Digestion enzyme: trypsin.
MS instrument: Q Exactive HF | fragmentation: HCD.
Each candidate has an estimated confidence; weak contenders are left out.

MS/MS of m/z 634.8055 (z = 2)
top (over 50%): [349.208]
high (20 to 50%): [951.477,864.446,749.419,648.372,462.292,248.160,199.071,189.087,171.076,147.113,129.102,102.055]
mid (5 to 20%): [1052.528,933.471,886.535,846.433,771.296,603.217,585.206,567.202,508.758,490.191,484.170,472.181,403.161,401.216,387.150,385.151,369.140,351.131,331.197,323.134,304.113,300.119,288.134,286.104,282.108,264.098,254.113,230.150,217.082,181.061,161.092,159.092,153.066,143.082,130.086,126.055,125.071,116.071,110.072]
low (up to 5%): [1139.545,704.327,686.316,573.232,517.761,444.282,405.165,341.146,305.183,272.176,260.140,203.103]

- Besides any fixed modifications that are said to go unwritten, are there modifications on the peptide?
  No, there is none to report.

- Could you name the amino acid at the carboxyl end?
  K, lysine.

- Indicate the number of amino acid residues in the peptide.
  11 residues.

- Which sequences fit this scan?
  ESTSDTWITTK [99%]

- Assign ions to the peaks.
  147.113: y1, 248.160: y2, 349.208: y3, 462.292: y4, 648.372: y5, 749.419: y6, 864.446: y7, 951.477: y8, 1052.528: y9, 217.082: b2, 405.165: b4, 129.102: y1-H2O, 130.086: y1-NH3, 230.150: y2-H2O, 331.197: y3-H2O, 444.282: y4-H2O, 846.433: y7-H2O, 933.471: y8-H2O, 517.761: y9-H2O 2+, 199.071: b2-H2O, 300.119: b3-H2O, 387.150: b4-H2O, 102.055: a1, 189.087: a2, 203.103: internal TT, 260.140: internal TW-CO, 286.104: internal TSD-H2O, 288.134: internal TW, 304.113: internal TSD, 385.151: internal DTW-H2O, 401.216: internal TWI, 403.161: internal DTW, 490.191: internal SDTW, 159.092: W immonium